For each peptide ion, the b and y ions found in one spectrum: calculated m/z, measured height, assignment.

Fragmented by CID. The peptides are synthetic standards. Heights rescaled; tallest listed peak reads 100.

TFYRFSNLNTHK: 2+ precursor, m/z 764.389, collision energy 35
249.123 4.3 (b2)
284.172 10.9 (y2)
385.219 10.9 (y3)
499.262 10.9 (y4)
558.799 6.5 (y9²⁺)
568.288 17.4 (b4)
572.283 2.2 (b9²⁺)
612.346 8.7 (y5)
622.807 15.2 (b10²⁺)
640.331 15.2 (y10²⁺)
691.336 54.3 (b11²⁺)
713.865 6.5 (y11²⁺)
715.356 15.2 (b5)
726.389 10.9 (y6)
802.388 10.9 (b6)
813.421 8.7 (y7)
916.431 19.6 (b7)
960.490 17.4 (y8)
1029.515 45.7 (b8)
1116.591 4.3 (y9)
1143.558 60.9 (b9)
1244.606 100.0 (b10)
1279.654 4.3 (y10)
1381.665 23.9 (b11)

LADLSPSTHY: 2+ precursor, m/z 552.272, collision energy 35
185.128 8.0 (b2)
300.155 23.0 (b3)
413.239 18.0 (b4)
420.188 1.0 (y3)
460.211 2.0 (y8²⁺)
461.735 5.0 (b9²⁺)
495.730 1.0 (y9²⁺)
500.271 31.0 (b5)
507.220 5.0 (y4)
597.324 2.0 (b6)
604.273 70.0 (y5)
684.356 3.0 (b7)
691.305 100.0 (y6)
804.389 14.0 (y7)
919.416 45.0 (y8)
922.463 1.0 (b9)
990.453 4.0 (y9)

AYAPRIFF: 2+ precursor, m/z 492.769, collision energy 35
166.086 12.0 (y1)
235.108 61.0 (b2)
306.145 42.0 (b3)
313.155 7.0 (y2)
340.200 3.0 (y5²⁺)
375.719 25.0 (y6²⁺)
410.229 12.0 (b7²⁺)
457.250 7.0 (y7²⁺)
559.299 2.0 (b5)
672.383 8.0 (b6)
679.393 100.0 (y5)
750.430 93.0 (y6)
819.451 25.0 (b7)

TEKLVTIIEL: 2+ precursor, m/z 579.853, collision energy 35
231.098 2.0 (b2)
261.145 12.0 (y2)
359.193 4.0 (b3)
374.229 20.0 (y3)
393.242 2.0 (b7²⁺)
449.784 15.0 (b8²⁺)
464.808 3.0 (y8²⁺)
472.277 3.0 (b4)
487.313 5.0 (y4)
514.305 100.0 (b9²⁺)
529.329 1.0 (y9²⁺)
571.345 31.0 (b5)
588.360 16.0 (y5)
672.393 7.0 (b6)
687.429 2.0 (y6)
785.477 38.0 (b7)
800.513 4.0 (y7)
898.561 56.0 (b8)
928.608 9.0 (y8)
1027.603 13.0 (b9)

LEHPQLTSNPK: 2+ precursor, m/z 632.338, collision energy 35
244.166 4.0 (y2)
380.193 29.0 (b3)
442.745 13.0 (y8²⁺)
445.241 2.0 (y4)
511.275 71.0 (y9²⁺)
546.288 4.0 (y5)
575.796 3.0 (y10²⁺)
605.304 2.0 (b5)
659.372 4.0 (y6)
718.388 3.0 (b6)
787.431 6.0 (y7)
819.436 2.0 (b7)
884.484 100.0 (y8)
906.468 1.0 (b8)
1020.511 11.0 (b9)
1021.543 7.0 (y9)

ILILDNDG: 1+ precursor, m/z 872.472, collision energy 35
305.109 4.0 (y3)
340.259 26.0 (b3)
420.136 8.0 (y4)
453.344 24.0 (b4)
533.220 63.0 (y5)
568.370 37.0 (b5)
646.304 55.0 (y6)
682.413 31.0 (b6)
759.388 5.0 (y7)
797.440 100.0 (b7)

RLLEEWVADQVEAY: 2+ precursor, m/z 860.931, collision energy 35
253.118 1.0 (y2)
382.161 4.0 (y3)
383.277 3.0 (b3)
463.758 2.0 (b7²⁺)
481.229 3.0 (y4)
499.277 1.0 (b8²⁺)
512.319 5.0 (b4)
556.790 2.0 (b9²⁺)
609.288 5.0 (y5)
620.820 10.0 (b10²⁺)
641.362 12.0 (b5)
670.354 27.0 (b11²⁺)
724.315 6.0 (y6)
734.875 52.0 (b12²⁺)
770.394 100.0 (b13²⁺)
795.352 15.0 (y7)
827.441 16.0 (b6)
894.420 7.0 (y8)
926.509 48.0 (b7)
997.547 29.0 (b8)
1080.500 4.0 (y9)
1112.573 15.0 (b9)
1209.542 2.0 (y10)
1240.632 16.0 (b10)
1338.585 1.0 (y11)
1339.700 26.0 (b11)
1468.743 7.0 (b12)

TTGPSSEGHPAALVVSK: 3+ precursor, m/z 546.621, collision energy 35
203.103 62.5 (b2)
392.750 50.0 (y8²⁺)
489.790 25.0 (y10²⁺)
511.731 37.5 (b11²⁺)
554.311 12.5 (y11²⁺)
597.828 50.0 (y12²⁺)
641.344 37.5 (y13²⁺)
689.870 100.0 (y14²⁺)
768.904 37.5 (y16²⁺)
784.493 25.0 (y8)

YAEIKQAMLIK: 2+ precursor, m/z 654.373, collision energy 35
235.108 29.0 (b2)
260.197 12.0 (y2)
288.183 1.0 (y5²⁺)
364.150 53.0 (b3)
373.281 12.0 (y3)
402.716 1.0 (b7²⁺)
416.260 6.0 (y7²⁺)
468.236 3.0 (b8²⁺)
472.802 23.0 (y8²⁺)
477.234 19.0 (b4)
504.321 15.0 (y4)
524.778 6.0 (b9²⁺)
537.323 20.0 (y9²⁺)
572.842 41.0 (y10²⁺)
575.359 27.0 (y5)
581.320 3.0 (b10²⁺)
605.329 5.0 (b5)
703.417 63.0 (y6)
733.388 11.0 (b6)
804.425 12.0 (b7)
831.512 100.0 (y7)
935.466 22.0 (b8)
944.596 61.0 (y8)
1048.550 48.0 (b9)
1073.639 21.0 (y9)
1144.676 4.0 (y10)
1161.634 46.0 (b10)

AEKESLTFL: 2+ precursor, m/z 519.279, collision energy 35
201.087 23.0 (b2)
279.170 79.0 (y2)
329.182 10.0 (b3)
329.674 2.0 (b6²⁺)
380.218 35.0 (y3)
453.732 69.0 (b8²⁺)
458.225 18.0 (b4)
483.761 4.0 (y8²⁺)
493.302 13.0 (y4)
545.257 14.0 (b5)
580.334 7.0 (y5)
658.341 63.0 (b6)
709.377 13.0 (y6)
759.388 100.0 (b7)
837.472 64.0 (y7)
906.457 70.0 (b8)
966.514 1.0 (y8)